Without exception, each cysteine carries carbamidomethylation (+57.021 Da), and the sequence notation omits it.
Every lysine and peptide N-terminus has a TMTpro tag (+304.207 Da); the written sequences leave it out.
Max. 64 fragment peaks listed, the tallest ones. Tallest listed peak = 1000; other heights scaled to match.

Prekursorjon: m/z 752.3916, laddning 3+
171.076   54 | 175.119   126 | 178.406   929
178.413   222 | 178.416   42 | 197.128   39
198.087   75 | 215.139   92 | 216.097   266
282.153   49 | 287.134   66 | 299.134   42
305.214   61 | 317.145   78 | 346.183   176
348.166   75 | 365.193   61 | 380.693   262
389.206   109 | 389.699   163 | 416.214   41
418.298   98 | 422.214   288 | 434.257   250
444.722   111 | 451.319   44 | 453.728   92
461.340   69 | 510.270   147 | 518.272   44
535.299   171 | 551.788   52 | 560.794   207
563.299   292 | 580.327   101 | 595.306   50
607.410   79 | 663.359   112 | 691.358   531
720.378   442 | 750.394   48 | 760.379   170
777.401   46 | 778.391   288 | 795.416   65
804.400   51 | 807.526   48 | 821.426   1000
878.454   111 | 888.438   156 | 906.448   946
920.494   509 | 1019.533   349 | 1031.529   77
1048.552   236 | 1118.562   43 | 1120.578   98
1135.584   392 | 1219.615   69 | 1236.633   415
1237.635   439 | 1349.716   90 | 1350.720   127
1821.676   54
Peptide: EEQSQITSQVTGQIGW[Trp->Kynurenin]R, good, 90%
Formula: C89[13C]7H156N26[15N]2O34; Calculated monoisotopic mass: 2254.1514 Da; Mass error: +0.7 ppm; Bond coverage: 16 of 16; Organism: Homo sapiens; Precursor neutral mass: 2254.153 Da; Order taken from the database: none
Marked peaks:
171.076   54 unknown | 175.119   126 y1 | 178.406   929 unknown
178.413   222 unknown | 178.416   42 unknown | 197.128   39 int(IT-H2O)
198.087   75 int(QS-H2O) | 215.139   92 int(IT) | 216.097   266 int(QS)
282.153   49 unknown | 287.134   66 int(TGQ) | 299.134   42 int(TSQ-H2O)
305.214   61 tag ion | 317.145   78 int(TSQ) | 346.183   176 unknown
348.166   75 y2-NH3 | 365.193   61 y2 | 380.693   262 unknown
389.206   109 unknown | 389.699   163 unknown | 416.214   41 int(TSQV)
418.298   98 unknown | 422.214   288 y3 | 434.257   250 b1
444.722   111 unknown | 451.319   44 unknown | 453.728   92 unknown
461.340   69 unknown | 510.270   147 unknown | 518.272   44 y4-NH3
535.299   171 y4 | 551.788   52 unknown | 560.794   207 unknown
563.299   292 b2 | 580.327   101 unknown | 595.306   50 unknown
607.410   79 unknown | 663.359   112 y5 | 691.358   531 b3
720.378   442 y6 | 750.394   48 a4 | 760.379   170 b4-H2O
777.401   46 unknown | 778.391   288 b4 | 795.416   65 unknown
804.400   51 y7-NH3 | 807.526   48 unknown | 821.426   1000 y7
878.454   111 a5 | 888.438   156 b5-H2O | 906.448   946 b5
920.494   509 y8 | 1019.533   349 b6 | 1031.529   77 y9-NH3
1048.552   236 y9 | 1118.562   43 y10-NH3 | 1120.578   98 b7
1135.584   392 y10 | 1219.615   69 y11-NH3 | 1236.633   415 y11
1237.635   439 y11+i | 1349.716   90 y12 | 1350.720   127 y12+i
1821.676   54 unknown

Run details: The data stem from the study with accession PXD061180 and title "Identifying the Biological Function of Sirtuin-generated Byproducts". Organism of origin: Homo sapiens. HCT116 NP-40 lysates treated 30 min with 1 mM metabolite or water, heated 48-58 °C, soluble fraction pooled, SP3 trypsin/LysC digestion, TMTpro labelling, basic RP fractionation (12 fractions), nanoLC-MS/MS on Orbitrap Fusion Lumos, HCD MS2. Proteolysis was carried out with trypsin. Fragment spectra were generated by HCD and measured on Orbitrap Fusion Lumos.